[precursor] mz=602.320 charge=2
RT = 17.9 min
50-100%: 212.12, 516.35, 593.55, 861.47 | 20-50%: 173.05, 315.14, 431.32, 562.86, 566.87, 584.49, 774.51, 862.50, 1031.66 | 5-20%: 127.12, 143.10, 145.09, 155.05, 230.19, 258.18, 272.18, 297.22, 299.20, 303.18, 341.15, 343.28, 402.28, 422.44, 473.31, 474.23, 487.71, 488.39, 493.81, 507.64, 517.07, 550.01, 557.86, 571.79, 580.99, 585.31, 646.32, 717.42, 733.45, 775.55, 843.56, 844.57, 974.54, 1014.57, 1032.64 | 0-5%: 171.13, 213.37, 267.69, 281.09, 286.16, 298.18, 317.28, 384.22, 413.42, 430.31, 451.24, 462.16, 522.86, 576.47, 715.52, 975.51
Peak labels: 303.18 = y2, 473.31 = y4, 717.42 = y6, 774.51 = y7, 861.47 = y8, 431.32 = y8++, 974.54 = y9, 487.71 = y9++, 1031.66 = y10, 516.35 = y10++, 566.87 = y11++, 173.05 = b2, 230.19 = b3, 343.28 = b4, 430.31 = b5, 286.16 = y2-NH3, 843.56 = y8-H2O, 1014.57 = y10-NH3, 155.05 = b2-H2O, 212.12 = b3-H2O, 145.09 = a2, 402.28 = a5, 593.55 = precursor-H2O++, 474.23 = y4 iso1, 775.55 = y7 iso1, 862.50 = y8 iso1, 975.51 = y9 iso1, 1032.64 = y10 iso1
ID: ATGLSGDEGLRK
Posterior probability: 99%
Chemical formula: C49H86N16O19 | Intensity explained: 69% | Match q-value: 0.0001 | Precursor neutral mass: 1202.625 Da | Stretches of unproven order: D7-E8, G9-L10, R11-K12

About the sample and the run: The sample was obtained from Methylorubrum extorquens PA1. Conditions of this sample: strain: PA1; material: bacterial cells. Protease: trypsin. The measurements used Orbitrap Fusion as the mass spectrometer and HCD for fragmentation. The fragment scans are low resolution (about ±0.5 m/z).